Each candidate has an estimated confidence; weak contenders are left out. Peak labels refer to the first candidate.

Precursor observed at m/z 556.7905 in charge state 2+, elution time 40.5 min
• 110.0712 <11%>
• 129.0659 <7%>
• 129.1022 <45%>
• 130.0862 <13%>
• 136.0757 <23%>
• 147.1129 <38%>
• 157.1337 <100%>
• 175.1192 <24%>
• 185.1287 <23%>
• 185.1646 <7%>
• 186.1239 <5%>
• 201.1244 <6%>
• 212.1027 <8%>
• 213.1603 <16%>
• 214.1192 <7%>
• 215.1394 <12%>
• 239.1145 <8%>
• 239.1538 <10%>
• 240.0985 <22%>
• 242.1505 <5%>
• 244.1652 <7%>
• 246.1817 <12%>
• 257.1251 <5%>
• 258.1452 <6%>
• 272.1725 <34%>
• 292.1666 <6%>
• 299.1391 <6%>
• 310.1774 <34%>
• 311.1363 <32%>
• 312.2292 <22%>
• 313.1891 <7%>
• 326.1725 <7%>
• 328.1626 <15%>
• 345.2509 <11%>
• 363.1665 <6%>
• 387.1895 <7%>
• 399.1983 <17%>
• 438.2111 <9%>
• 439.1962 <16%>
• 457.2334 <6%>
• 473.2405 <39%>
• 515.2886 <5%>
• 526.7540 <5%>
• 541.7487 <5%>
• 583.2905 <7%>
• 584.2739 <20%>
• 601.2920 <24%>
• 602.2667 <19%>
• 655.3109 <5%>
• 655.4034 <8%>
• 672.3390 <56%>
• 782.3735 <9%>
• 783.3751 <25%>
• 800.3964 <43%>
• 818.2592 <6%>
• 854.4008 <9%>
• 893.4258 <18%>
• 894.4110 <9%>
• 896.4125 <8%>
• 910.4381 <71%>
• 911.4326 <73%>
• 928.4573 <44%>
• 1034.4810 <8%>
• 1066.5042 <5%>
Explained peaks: 129.1022 [y1-H2O] | 130.0862 [y1-NH3] | 136.0757 [imm(Y)] | 147.1129 [y1] | 157.1337 [a2] | 185.1287 [b2] | 242.1505 [internal-IQ] | 257.1251 [internal-QQ] | 292.1666 [y2-H2O] | 310.1774 [y2] | 313.1891 [b3] | 328.1626 [y5-NH3++] | 363.1665 [internal-AQY] | 473.2405 [y3] | 583.2905 [y4-H2O] | 584.2739 [y4-NH3] | 601.2920 [y4] | 655.3109 [y5-NH3] | 672.3390 [y5] | 783.3751 [y6-NH3] | 800.3964 [y6] | 911.4326 [y7-NH3] | 928.4573 [y7]
Best hit: AIQQAQYYK
P(correct): 99%
Modifications: none; Monoisotopic mass: 1111.5662 Da; Error: +0.2 ppm; Intensity explained: 56%; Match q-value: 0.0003; Precursor neutral mass: 1111.566 Da; Residues the ladder does not order: A1-I2

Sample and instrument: Recorded for this sample: organism: Cuerna striata; material: spermatostyles (pooled from several males); extract: SDS-PAGE gel slice, in-gel tryptic digest; fraction: gel slice 4. enzyme=trypsin. The instrument was Orbitrap Fusion Lumos.